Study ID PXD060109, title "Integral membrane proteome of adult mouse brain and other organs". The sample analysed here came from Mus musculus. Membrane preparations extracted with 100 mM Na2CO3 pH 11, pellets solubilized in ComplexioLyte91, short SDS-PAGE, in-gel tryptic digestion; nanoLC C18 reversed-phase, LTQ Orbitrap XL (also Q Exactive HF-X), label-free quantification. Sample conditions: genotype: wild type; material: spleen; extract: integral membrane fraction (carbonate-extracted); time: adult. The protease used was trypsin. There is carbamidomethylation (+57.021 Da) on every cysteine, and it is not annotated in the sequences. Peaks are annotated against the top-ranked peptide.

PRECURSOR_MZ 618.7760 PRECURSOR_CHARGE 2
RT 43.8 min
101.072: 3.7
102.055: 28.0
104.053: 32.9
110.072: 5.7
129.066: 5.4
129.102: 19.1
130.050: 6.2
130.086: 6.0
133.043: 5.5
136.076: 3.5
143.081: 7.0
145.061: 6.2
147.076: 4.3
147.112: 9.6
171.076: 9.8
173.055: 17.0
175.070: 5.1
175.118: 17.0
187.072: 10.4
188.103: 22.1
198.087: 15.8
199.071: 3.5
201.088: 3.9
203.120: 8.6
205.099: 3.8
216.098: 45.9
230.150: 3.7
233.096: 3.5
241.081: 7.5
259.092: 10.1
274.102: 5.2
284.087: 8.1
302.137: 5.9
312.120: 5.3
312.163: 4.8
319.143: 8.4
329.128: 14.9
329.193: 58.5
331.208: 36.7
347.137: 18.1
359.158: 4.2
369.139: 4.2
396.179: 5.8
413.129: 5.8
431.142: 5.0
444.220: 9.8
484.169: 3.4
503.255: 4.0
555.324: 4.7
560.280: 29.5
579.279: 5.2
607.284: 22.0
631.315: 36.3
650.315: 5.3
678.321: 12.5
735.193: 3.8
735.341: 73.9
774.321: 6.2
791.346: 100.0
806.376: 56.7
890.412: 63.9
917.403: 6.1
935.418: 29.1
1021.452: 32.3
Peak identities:
- 175.118: y1
- 331.208: y3
- 503.255: y5
- 560.280: y6
- 631.315: y7
- 791.346: y8
- 396.179: y8²⁺
- 890.412: y9
- 1021.452: y10
- 216.098: b2
- 347.137: b3
- 774.321: y8-NH3
- 198.087: b2-H2O
- 199.071: b2-NH3
- 329.128: b3-H2O
- 188.103: a2
- 319.143: a3
- 101.072: int AG-CO
- 129.066: int AG
- 205.099: int TM-CO
- 233.096: int TM
- 104.053: M immonium
- 133.043: C(cam) immonium
Best hit: NTMVCAGGDGVR [very high]
Chemical formula: C47H81N17O18S2
Precursor mass error: -1.0 ppm
Intensity explained: 50%
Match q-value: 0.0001
Protein match: Chymotrypsin-like elastase family member 1 (Cela1, Q91X79)
Location: 196-207
Taxon: Mus musculus
Probably mixed in: DGEEAGAYDGPR, 2+, precursor 618.76. Ions: b2 173.055, y3 329.193, b4 431.142, y4 444.220, y5 607.284, y6 678.321, y7 735.341, y8 806.376, y9 935.418